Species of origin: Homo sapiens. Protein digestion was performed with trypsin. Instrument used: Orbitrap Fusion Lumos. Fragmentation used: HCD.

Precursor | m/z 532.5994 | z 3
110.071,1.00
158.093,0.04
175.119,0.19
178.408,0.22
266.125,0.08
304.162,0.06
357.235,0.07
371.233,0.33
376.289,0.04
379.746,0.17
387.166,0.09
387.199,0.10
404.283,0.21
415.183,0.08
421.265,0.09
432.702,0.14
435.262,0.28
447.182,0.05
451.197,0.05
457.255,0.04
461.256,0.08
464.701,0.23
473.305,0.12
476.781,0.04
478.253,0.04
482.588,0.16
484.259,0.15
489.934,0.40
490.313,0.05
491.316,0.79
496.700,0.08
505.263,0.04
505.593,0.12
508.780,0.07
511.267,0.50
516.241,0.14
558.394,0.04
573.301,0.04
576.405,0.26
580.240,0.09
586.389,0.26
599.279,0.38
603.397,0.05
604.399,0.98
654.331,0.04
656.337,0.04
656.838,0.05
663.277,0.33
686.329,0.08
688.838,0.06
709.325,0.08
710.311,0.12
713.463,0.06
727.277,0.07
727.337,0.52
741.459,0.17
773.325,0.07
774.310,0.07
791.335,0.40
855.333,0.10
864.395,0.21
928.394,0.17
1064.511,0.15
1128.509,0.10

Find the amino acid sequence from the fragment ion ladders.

At charge 3+, a precursor m/z of 532.5994 gives a neutral mass of 1594.776 Da.

Beginning at water plus a proton (19.018), read the y ions from the C-terminus:
y1 175.119: +156.101 = R
y2 304.162: +129.043 = E
y3 451.197: +147.035 = M(+15.99)
y4 580.240: +129.043 = E
y5 727.277: +147.037 = M(+15.99)
y6 855.333: +128.056 = Q
Remainder from the last y ion to MH+: 740.45 = a gap that this step does not resolve

b ions read from the N-terminal end; the starting point is a proton (1.007):
b1 404.283: +403.276 = V with the terminal +304.21
b2 491.316: +87.033 = S
b3 604.399: +113.083 = L/I
b4 741.459: +137.060 = H

Peptide matched to the spectrum: [TMTpro]-VSIHQM[Oxidation]EM[Oxidation]ER, computed mass 1594.777 Da. Caveat: nothing in these steps tells L from I.

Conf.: 0.99
Peak assignments: 110.071: H immonium | 158.093: y(1)-NH3 | 175.119: y(1) | 266.125: internal-HQ | 304.162: y(2) | 371.233: b(4)++ | 376.289: a(1) | 387.199: y(3)-CH4SO | 404.283: b(1) | 435.262: b(5)++ | 451.197: y(3) | 464.701: y(7)-CH4SO++ | 473.305: b(2)-H2O | 491.316: b(2) | 496.700: y(7)++ | 508.780: b(6)++ | 511.267: p-CH4SO+++ | 516.241: y(4)-CH4SO | 573.301: b(7)++ | 576.405: a(3) | 580.240: y(4) | 586.389: b(3)-H2O | 604.399: b(3) | 663.277: y(5)-CH4SO | 713.463: a(4) | 727.277: y(5) | 741.459: b(4) | 791.335: y(6)-CH4SO | 855.333: y(6) | 928.394: y(7)-CH4SO | 1128.509: y(9)-CH4SO